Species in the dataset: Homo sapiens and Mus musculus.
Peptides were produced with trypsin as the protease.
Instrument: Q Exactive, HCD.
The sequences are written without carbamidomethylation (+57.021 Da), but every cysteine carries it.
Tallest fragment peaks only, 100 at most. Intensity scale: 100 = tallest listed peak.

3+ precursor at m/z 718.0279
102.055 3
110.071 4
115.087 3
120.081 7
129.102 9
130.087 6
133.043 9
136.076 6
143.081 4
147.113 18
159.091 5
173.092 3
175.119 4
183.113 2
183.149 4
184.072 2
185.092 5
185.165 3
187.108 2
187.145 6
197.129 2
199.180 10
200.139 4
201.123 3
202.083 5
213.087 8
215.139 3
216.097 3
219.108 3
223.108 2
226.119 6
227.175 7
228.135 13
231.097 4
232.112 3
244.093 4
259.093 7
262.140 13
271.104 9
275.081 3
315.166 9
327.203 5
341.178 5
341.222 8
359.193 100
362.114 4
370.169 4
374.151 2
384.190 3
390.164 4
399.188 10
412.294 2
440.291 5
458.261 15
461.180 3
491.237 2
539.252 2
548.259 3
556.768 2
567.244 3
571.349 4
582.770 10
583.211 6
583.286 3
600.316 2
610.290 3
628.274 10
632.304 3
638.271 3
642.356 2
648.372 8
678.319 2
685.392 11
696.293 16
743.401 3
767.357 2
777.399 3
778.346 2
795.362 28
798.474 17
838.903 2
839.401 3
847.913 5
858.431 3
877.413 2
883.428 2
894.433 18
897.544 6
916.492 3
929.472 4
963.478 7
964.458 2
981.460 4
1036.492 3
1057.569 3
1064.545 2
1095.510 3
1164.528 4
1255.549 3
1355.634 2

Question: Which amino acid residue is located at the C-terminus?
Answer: Lysine, symbol K.

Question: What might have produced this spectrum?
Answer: NESHDIVVSNCVINLVPDK (prob. 99%)

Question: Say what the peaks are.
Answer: {"y1": 147.113, "y2": 262.140, "y3": 359.193, "y4": 458.261, "y5": 571.349, "y6": 685.392, "y7": 798.474, "y8": 897.544, "y9": 1057.569, "b2": 244.093, "b5": 583.211, "b6": 696.293, "b7": 795.362, "b8": 894.433, "b9": 981.460, "b9++": 491.237, "b10": 1095.510, "b10++": 548.259, "b11": 1255.549, "b11++": 628.274, "b15++": 847.913, "y1-H2O": 129.102, "y1-NH3": 130.087, "b7-NH3": 778.346, "b8-NH3": 877.413, "b10-H2O++": 539.252, "b15-H2O++": 838.903, "b15-NH3++": 839.401, "a2": 216.097, "int(SN-H2O)": 184.072, "int(PD-CO)": 185.092, "int(VS)": 187.108, "int(VP)": 197.129, "int(IN-CO)": 200.139, "int(SN)": 202.083, "int(PD)": 213.087, "int(IN)": 228.135, "int(NC)": 275.081, "int(VIN)": 327.203, "int(INL)": 341.222, "int(SNC)": 362.114, "int(NCV)": 374.151, "int(VINL)": 440.291, "int(VSNC)": 461.180, "immonium E": 102.055, "immonium H": 110.071, "immonium C(cam)": 133.043}

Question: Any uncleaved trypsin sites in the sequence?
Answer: Count: 0.

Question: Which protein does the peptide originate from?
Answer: Arsenite methyltransferase (AS3MT, Q9HBK9, Homo sapiens), residues 146 to 164.